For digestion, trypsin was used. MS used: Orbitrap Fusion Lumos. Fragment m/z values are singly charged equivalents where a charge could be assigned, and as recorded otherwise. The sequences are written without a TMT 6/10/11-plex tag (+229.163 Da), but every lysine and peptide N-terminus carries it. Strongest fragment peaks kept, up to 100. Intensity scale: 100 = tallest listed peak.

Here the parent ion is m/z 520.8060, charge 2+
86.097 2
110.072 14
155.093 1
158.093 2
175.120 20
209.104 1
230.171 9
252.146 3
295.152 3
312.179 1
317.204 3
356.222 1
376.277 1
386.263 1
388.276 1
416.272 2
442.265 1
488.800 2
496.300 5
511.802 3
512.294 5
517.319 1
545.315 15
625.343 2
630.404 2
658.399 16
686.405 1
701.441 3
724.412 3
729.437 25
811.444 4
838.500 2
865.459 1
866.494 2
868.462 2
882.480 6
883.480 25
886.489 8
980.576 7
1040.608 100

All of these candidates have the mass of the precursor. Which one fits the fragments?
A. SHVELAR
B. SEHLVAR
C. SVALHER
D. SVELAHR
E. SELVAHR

Candidate D. Matched b and y ion counts: 4 for A, 4 for B, 6 for C, 11 for D and 7 for E.

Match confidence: 0.99
What each peak is: 86.097 -> imm. L/I, 110.072 -> imm. H, 158.093 -> y1-NH3, 175.120 -> y1, 209.104 -> int AH, 230.171 -> whole tag, 295.152 -> y2-NH3, 312.179 -> y2, 317.204 -> b1, 388.276 -> a2, 416.272 -> b2, 496.300 -> y4, 511.802 -> prec-H2O 2+, 512.294 -> prec-NH3 2+, 517.319 -> a3, 545.315 -> b3, 625.343 -> y5, 630.404 -> a4, 658.399 -> b4, 701.441 -> a5, 724.412 -> y6, 729.437 -> b5, 838.500 -> a6, 866.494 -> b6, 1040.608 -> prec